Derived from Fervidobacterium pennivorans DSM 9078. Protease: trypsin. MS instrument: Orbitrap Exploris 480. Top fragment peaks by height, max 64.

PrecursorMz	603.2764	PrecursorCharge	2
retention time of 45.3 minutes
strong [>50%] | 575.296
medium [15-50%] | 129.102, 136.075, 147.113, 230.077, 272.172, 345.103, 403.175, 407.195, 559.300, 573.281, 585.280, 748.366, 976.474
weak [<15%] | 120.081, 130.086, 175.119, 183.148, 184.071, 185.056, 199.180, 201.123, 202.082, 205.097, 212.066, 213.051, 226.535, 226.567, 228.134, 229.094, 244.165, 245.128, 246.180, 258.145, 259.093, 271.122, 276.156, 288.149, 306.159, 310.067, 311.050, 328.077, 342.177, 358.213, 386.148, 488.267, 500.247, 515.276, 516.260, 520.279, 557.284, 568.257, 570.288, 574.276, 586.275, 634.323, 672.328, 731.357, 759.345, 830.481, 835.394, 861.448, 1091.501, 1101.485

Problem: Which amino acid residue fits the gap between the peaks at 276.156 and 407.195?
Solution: The spacing comes out at 131.039. That corresponds to methionine (M), residue mass 131.040.

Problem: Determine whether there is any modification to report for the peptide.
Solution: No modification to report.

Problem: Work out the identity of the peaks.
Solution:
* 147.113 = y1
* 276.156 = y2
* 407.195 = y3
* 520.279 = y4
* 634.323 = y5
* 748.366 = y6
* 861.448 = y7
* 976.474 = y8
* 1091.501 = y9
* 230.077 = b2
* 345.103 = b3
* 129.102 = y1-18
* 130.086 = y1-17
* 258.145 = y2-18
* 212.066 = b2-18
* 213.051 = b2-17
* 328.077 = b3-17
* 202.082 = a2
* 342.177 = int(INN)

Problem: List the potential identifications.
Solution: {"NDDINNLMEK": "99%"}